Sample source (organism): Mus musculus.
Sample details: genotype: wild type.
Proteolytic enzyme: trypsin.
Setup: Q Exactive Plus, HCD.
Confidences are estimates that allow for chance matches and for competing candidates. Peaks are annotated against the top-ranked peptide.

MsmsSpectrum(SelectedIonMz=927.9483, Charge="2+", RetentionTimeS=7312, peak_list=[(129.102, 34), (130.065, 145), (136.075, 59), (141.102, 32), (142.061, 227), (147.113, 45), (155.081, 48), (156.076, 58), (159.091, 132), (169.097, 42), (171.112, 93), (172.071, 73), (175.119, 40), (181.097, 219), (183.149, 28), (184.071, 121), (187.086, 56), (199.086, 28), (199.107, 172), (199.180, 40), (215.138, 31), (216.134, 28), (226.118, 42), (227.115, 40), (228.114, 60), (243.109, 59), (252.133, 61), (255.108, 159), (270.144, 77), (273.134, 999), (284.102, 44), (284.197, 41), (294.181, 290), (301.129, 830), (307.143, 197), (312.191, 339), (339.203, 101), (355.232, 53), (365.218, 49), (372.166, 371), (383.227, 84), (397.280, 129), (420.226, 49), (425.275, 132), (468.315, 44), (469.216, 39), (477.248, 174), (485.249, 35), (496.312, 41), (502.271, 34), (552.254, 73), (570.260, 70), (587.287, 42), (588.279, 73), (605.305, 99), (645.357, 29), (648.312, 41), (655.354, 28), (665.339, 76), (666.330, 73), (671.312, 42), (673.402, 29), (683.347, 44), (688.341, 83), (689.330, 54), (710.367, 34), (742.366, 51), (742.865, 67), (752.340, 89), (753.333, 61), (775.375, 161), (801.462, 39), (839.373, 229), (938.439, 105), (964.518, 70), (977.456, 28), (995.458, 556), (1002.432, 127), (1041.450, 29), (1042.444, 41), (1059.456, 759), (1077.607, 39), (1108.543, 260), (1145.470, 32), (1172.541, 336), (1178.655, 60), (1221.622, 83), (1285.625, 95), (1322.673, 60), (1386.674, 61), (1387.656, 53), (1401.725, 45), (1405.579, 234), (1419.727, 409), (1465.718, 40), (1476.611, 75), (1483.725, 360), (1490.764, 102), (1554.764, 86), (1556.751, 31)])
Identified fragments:
  273.13 a2
  301.13 b2
  1059.46 y9
  995.46 y9-CH4SO
  1419.73 y13-CH4SO
  372.17 b3
  1483.73 y13
  312.19 int PTL
  1172.54 y10
  294.18 int PTL-H2O
  1108.54 y10-CH4SO
  839.37 y7
  181.10 int PT-H2O
  307.14 y2
  477.25 y4
  199.11 int PT
  775.38 y7-CH4SO
  425.28 int PTLI
  159.09 W immonium
  1002.43 y8
  938.44 y8-CH4SO
  1490.76 y14-CH4SO
  605.31 y5
  1285.63 y11
  171.11 int IG
  752.34 y6
  1554.76 y14
  383.23 int APTL
  688.34 y6-CH4SO
  1221.62 y11-CH4SO
  270.14 int APT
  665.34 b6-H2O
  588.28 y5-NH3
  552.25 b5-H2O
  570.26 b5
  742.87 y13++ isotope
  252.13 int APT-H2O
  1386.67 y12
  1322.67 y12-CH4SO
  136.08 Y immonium
  742.37 y13++
  420.23 y3
  147.11 y1
  683.35 b6
  169.10 int AP
  284.20 int LIG
  1465.72 y13-H2O
  469.22 b4
  710.37 y13-CH4SO++
  129.10 y1-H2O
  141.10 int AP-CO
  215.14 int TL
  1041.45 y9-H2O
  645.36 int PTLIGY
  655.35 a6
Possible identities: {"[Carbamidomethyl]-GWAPTLIGYSM[Oxidation]QGLC[Carbamidomethyl]K": "70%"}